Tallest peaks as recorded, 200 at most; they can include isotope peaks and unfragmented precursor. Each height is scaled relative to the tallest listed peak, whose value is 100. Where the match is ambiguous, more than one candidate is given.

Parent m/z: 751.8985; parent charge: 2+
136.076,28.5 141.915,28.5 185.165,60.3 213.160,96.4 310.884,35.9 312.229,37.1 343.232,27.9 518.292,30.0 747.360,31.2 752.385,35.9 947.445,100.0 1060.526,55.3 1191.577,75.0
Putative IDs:
* VLVMLAENDGVSQK, fairly high, 90%
Formula: C64H111N17O22S; Theoretical neutral mass: 1501.7810 Da; Bond coverage: 6 of 13; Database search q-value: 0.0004; Protein: MarR family transcriptional regulator (CPZ25_019550, A0A4P9CCP0); Protein positions: 42-55; Neutral mass: 1501.782 Da; Residues the ladder does not order: V1-L2, A6-E7, N8-D9, G10-K14
Ion assignments:
  185.165 a2+
  213.160 b2+
  312.229 b3+
  518.292 y5+
  747.360 y7+
  947.445 y9+
  1060.526 y10+
  1191.577 y11+

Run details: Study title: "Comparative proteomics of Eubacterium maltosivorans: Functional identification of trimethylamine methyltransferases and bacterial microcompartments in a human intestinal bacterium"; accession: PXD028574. Sample from Eubacterium maltosivorans. Experimental condition: material: cells; medium: basal medium with 2.5 g/L peptone and 2.5 g/L yeast extract; time: late exponential phase. Proteins were cut into peptides with trypsin. MS instrument: Orbitrap Exploris 480 | fragmentation: HCD.